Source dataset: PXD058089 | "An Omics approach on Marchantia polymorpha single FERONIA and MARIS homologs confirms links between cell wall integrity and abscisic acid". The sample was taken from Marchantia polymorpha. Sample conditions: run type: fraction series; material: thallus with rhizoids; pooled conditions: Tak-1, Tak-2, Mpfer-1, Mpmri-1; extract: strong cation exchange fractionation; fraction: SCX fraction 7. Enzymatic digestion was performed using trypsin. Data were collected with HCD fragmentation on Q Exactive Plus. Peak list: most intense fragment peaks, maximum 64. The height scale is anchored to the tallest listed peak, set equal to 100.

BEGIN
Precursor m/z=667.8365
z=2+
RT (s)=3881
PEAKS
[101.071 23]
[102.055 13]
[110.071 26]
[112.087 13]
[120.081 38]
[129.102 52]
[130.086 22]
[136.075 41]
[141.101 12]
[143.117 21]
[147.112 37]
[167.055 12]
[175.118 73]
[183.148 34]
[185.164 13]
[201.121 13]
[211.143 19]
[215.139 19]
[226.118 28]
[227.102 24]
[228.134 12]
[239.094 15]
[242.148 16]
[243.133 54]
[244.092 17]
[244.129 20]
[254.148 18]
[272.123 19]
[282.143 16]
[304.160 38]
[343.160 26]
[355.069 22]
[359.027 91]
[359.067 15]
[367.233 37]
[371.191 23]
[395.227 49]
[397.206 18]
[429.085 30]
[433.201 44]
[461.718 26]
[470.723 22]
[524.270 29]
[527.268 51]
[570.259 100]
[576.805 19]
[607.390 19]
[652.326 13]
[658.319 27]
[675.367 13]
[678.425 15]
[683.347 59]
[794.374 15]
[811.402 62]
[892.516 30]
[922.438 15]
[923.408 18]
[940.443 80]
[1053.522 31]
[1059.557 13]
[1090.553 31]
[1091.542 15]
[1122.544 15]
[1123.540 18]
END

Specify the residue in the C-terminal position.
R, that is, arginine.

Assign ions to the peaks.
ion	m/z
imm. Q	101.071
imm. E	102.055
imm. H	110.071
imm. R-NH3	112.087
y1	175.118
internal LE-CO	215.139
internal QI	242.148
internal LE	243.133
a3	254.148
b3	282.143
y2	304.160
a4	367.233
internal LEQ	371.191
b4	395.227
y3	433.201
y7-H2O²⁺	461.718
y7²⁺	470.723
b5	524.270
y8²⁺	527.268
y4	570.259
y9²⁺	576.805
b6	652.326
y5	683.347
y6-NH3	794.374
y6	811.402
y7-H2O	922.438
y7-NH3	923.408
y7	940.443
y8	1053.522

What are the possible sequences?
(pyro)-QAVLEQIHEER
How sure: 99%

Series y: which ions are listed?
y1, y2, y3, y4, y5, y6, y7, y8 and y9.

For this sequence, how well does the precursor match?
Referenced to the computed m/z of 667.8386, the error is -3.1 ppm.

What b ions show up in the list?
b3, b4, b5 and b6.